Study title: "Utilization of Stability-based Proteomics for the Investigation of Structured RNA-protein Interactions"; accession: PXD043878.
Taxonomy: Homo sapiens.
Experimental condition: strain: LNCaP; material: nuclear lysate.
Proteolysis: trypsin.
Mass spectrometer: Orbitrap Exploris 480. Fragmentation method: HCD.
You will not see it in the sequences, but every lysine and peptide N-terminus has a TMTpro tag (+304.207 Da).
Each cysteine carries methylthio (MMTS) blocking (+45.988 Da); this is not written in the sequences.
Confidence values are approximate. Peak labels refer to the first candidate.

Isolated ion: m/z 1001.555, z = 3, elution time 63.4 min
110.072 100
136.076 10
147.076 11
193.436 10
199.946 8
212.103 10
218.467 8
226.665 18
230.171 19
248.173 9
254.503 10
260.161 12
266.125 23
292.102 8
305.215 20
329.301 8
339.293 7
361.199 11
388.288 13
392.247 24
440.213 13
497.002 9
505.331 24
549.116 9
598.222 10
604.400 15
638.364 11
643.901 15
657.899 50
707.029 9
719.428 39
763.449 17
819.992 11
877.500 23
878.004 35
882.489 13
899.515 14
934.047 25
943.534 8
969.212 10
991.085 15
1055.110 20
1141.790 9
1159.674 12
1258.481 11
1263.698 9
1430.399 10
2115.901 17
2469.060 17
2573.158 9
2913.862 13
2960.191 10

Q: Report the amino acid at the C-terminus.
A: Glutamine, Q.

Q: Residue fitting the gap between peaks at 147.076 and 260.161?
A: The residue matching the gap of 113.085 is leucine or isoleucine (L/I), residue mass 113.084.

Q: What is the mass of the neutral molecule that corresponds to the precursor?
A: (m/z − 1.00728) × 3 = 3001.643 Da.

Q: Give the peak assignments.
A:
- imm(H), 110.072
- imm(Y), 136.076
- y1, 147.076
- int. PN, 212.103
- y2, 260.161
- int. QH, 266.125
- whole tag, 305.215
- b1, 392.247
- int. PNLD, 440.213
- b2, 505.331
- b3, 604.400
- y5, 638.364
- b6 2+, 657.899
- b4, 719.428
- b8 2+, 763.449
- b9 2+, 819.992
- b10 2+, 877.500
- b10 2+ isotope, 878.004
- b5, 882.489
- b11 2+, 934.047
- b13 2+, 1055.110

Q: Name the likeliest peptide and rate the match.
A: SIVDYKPNLDLLEQQHQLIQ
Conf.: confident, 99%